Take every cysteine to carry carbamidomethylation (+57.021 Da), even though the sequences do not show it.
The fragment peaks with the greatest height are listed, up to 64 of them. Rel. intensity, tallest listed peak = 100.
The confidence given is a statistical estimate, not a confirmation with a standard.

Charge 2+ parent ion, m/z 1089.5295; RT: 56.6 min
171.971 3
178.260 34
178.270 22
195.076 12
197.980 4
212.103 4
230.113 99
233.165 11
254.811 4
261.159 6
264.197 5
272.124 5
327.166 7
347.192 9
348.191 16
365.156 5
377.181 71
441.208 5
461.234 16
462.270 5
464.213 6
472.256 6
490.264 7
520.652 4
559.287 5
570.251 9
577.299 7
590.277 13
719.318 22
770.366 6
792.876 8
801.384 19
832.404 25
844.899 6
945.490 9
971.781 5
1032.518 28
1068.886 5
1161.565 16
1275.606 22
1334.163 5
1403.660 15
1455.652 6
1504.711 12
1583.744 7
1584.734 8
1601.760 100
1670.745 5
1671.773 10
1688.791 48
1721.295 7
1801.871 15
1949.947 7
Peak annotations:
* 212.10 = b2-H2O
* 230.11 = b2
* 233.17 = int(FL-CO)
* 261.16 = int(FL)
* 327.17 = int(PTQ)
* 347.19 = y3
* 348.19 = int(FLS)
* 377.18 = b3
* 441.21 = int(PTQN)
* 461.23 = y4
* 462.27 = a4
* 472.26 = b4-H2O
* 490.26 = b4
* 559.29 = b5-H2O
* 570.25 = int(PTQNE)
* 577.30 = b5
* 590.28 = y5
* 719.32 = y6
* 792.88 = y14-NH3^2+
* 801.38 = y14^2+
* 832.40 = y7
* 844.90 = y15^2+
* 945.49 = y8
* 1032.52 = y9
* 1161.57 = y10
* 1275.61 = y11
* 1403.66 = y12
* 1504.71 = y13
* 1583.74 = y14-H2O
* 1584.73 = y14-NH3
* 1601.76 = y14
* 1671.77 = y15-NH3
* 1688.79 = y15
* 1801.87 = y16
Call: TQFLSPTQNESLLEENAEK
Confidence in the match: very high, 99%
Other candidates: nothing close
Mods: none | Precursor error: -2.0 ppm | Backbone bonds with an ion: 15 of 18 | Protein match: AP-3 complex subunit beta (AP3B2, A0A2I3LMT2) | Residues: 292-310 | Stretches of unproven order: T1-Q2, A17-K19

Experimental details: The sample: organism: Papio (baboon). The protease used was trypsin. Fragmentation: HCD; instrument: Orbitrap Fusion Lumos.